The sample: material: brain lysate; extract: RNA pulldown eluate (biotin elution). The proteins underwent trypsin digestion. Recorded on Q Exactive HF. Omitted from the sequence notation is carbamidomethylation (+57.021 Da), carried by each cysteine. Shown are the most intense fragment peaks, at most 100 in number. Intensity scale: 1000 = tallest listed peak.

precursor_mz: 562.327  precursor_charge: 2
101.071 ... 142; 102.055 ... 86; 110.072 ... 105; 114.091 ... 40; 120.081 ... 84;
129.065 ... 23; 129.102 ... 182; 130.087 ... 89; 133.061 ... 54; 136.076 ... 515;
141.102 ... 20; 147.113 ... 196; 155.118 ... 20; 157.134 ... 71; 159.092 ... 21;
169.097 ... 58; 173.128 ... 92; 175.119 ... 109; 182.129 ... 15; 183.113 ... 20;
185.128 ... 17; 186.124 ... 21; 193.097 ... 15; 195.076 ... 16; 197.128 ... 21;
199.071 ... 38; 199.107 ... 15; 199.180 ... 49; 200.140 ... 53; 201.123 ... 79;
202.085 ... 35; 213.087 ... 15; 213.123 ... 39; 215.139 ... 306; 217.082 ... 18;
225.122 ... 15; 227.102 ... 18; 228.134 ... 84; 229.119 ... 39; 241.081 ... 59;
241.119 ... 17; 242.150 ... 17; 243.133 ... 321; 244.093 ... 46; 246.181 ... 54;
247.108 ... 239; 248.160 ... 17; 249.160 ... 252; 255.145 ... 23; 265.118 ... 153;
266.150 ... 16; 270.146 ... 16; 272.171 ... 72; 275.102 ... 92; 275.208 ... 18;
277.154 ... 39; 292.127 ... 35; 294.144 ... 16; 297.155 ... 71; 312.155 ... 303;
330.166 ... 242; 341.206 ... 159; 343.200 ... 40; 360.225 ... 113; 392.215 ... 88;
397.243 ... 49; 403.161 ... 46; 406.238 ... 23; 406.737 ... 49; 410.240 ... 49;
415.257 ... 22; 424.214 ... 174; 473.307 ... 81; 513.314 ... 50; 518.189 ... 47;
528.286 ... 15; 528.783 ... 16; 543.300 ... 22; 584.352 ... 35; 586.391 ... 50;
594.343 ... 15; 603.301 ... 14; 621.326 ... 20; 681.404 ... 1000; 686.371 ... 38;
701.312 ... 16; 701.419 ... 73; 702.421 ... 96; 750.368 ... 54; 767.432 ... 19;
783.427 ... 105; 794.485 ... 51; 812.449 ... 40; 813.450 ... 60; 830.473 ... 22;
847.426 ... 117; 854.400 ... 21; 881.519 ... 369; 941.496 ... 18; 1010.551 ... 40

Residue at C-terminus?
Arginine (R)

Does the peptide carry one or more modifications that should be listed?
The answer is no.

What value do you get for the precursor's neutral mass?
(m/z − 1.00728) × 2 = 1122.639 Da.

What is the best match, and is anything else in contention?
LESLPAQLPR [confident, 99%]

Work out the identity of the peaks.
- 175.119: y1
- 272.171: y2
- 513.314: y4
- 584.352: y5
- 681.404: y6
- 341.206: y6++
- 794.485: y7
- 881.519: y8
- 243.133: b2
- 330.166: b3
- 255.145: y2-NH3
- 225.122: b2-H2O
- 312.155: b3-H2O
- 215.139: a2
- 297.155: int(PAQ)
- 410.240: int(LPAQ)
- 101.071: imm(Q)
- 102.055: imm(E)
Further peaks fit a co-eluting peptide: EYQDLLNVK (2+), giving y1 147.113, y2 246.181, y3 360.225, y4 473.307, y5 586.391, y6 701.419